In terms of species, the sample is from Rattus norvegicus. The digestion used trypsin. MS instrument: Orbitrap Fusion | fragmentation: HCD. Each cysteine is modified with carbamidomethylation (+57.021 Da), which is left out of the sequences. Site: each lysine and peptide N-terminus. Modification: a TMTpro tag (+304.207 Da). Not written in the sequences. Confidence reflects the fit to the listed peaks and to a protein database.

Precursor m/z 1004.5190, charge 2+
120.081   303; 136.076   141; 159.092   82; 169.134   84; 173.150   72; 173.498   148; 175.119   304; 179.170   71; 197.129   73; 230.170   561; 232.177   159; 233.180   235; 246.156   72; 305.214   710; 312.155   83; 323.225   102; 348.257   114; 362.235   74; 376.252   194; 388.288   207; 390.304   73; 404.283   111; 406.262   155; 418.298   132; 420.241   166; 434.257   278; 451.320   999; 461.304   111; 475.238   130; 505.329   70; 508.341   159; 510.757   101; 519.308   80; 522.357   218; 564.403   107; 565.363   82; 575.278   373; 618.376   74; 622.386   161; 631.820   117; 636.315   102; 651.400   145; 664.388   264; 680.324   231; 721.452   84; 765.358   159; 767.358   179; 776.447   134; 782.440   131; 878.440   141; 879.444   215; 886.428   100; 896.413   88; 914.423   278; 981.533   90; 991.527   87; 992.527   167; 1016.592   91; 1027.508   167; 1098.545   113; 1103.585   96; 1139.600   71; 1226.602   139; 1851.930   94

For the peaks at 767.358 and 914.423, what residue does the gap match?
Subtraction gives 147.065, which matches the residue mass of phenylalanine (F) (147.068).

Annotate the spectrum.
451.320	y1
305.214	intact tag
120.081	immonium F
914.423	b5
434.257	b1
680.324	b3
522.357	y2
767.358	b4
1027.508	b6
406.262	a1
651.400	y3
1226.602	b8
782.440	y4
1098.545	b7
886.428	a5
981.533	y6
896.413	b5-H2O
505.329	y2-NH3

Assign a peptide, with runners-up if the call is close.
EMDSFLAQMEAK - 99%

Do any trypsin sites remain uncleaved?
No missed cleavages.

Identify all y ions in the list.
y1, y2, y3, y4 and y6.

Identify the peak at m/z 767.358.
What appears at m/z 767.358 is b4, namely the first 4 residues (EMDS), charge 1+.

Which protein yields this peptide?
DnaJ heat shock protein family (Hsp40) member C9 (Dnajc9, F7FIQ4), residues 255 to 266.